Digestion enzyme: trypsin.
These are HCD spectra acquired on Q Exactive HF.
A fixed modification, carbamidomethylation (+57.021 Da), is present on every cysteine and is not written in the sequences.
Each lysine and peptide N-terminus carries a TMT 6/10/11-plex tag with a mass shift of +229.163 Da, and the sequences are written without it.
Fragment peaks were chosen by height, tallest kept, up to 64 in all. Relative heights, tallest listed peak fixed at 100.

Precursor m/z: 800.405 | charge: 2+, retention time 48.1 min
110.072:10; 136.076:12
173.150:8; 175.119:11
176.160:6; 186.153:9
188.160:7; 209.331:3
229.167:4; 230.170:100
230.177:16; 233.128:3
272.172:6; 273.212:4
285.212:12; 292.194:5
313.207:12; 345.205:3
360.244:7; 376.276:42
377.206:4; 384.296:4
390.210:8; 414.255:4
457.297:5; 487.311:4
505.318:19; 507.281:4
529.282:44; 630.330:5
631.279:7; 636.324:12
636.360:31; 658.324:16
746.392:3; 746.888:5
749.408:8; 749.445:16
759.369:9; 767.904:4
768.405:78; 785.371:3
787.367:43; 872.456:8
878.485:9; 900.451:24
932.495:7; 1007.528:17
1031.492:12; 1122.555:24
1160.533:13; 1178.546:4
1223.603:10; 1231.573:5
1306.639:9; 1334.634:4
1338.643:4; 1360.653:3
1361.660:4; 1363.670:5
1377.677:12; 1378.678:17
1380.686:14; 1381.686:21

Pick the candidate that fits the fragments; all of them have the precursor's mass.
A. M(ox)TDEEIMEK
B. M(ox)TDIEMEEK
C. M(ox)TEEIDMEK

A. b and y ion matches: 9 for A, 6 for B and 6 for C.

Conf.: secure, 99%
Fragment matches: 376.276 (y1) | 505.318 (y2) | 636.360 (y3) | 749.445 (y4) | 878.485 (y5) | 1007.528 (y6) | 1122.555 (y7) | 1223.603 (y8) | 377.206 (b1) | 487.311 (y2-18) | 414.255 (b2-64) | 529.282 (b3-64) | 658.324 (b4-64) | 787.367 (b5-64) | 900.451 (b6-64) | 1031.492 (b7-64) | 1160.533 (b8-64) | 768.405 (parent-64(2+)) | 230.170 (intact tag)